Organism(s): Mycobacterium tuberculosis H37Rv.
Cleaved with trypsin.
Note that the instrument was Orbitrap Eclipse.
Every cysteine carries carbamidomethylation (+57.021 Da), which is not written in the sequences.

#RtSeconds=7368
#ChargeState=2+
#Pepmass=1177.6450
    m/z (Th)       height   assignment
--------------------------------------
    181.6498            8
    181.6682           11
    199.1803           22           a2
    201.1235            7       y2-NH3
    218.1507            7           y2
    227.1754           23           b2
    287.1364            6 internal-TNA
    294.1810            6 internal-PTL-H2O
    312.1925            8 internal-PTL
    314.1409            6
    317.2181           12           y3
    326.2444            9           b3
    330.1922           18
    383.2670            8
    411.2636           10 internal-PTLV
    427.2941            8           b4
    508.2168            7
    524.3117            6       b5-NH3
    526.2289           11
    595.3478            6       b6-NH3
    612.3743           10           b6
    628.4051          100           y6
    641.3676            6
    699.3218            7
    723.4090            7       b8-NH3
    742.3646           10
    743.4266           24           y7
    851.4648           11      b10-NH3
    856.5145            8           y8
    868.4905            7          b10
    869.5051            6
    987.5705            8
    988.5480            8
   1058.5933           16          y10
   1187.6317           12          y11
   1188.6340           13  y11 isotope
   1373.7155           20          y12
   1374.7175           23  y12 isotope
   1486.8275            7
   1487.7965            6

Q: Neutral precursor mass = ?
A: The m/z less the proton mass (1.00728), all multiplied by 2, is 2353.275 Da.

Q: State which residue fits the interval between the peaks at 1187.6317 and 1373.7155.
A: The two peaks differ by 186.0838; this matches tryptophan (W), residue mass 186.0793.

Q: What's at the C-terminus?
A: K, lysine.

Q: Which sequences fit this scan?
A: LLVTNAGAGAIWEAMLDPTLVAK (prob. 0.99)

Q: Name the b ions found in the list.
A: b2, b3, b4, b6 and b10.

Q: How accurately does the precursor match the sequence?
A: That is an error of +1.7 ppm, since the calculated m/z is 1177.6431.